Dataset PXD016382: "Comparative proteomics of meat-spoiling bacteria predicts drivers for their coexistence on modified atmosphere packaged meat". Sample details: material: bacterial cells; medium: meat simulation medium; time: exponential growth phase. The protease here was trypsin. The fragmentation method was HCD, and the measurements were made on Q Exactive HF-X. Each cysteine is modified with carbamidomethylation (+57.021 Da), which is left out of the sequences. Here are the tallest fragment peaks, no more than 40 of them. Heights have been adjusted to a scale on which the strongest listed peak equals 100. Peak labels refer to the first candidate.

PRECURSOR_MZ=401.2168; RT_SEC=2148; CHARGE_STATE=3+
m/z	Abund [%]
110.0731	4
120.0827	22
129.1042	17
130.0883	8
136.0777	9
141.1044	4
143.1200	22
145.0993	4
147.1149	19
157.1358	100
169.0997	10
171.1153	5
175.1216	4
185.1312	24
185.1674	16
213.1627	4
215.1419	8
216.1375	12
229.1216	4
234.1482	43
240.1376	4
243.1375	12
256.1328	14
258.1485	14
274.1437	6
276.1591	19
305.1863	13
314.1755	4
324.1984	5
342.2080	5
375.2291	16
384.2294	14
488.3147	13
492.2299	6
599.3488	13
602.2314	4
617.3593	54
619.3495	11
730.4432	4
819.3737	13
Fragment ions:
y1 +K	147.1149
y7	819.3737
b2 +IV	213.1627
y1-NH3	130.0883
a2	185.1674
Imm-H	110.0731
Imm-Y	136.0777
What it could be: {"IVGIGDYHEAK": "probable, 90%"}
Chemical formula: C54H84N14O17
Calculated mass: 1200.6139 Da
Precursor mass error: +12.2 ppm
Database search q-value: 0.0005
Measured neutral mass: 1200.629 Da
Order taken from the database: I1-V2, G3-I4, G5-A10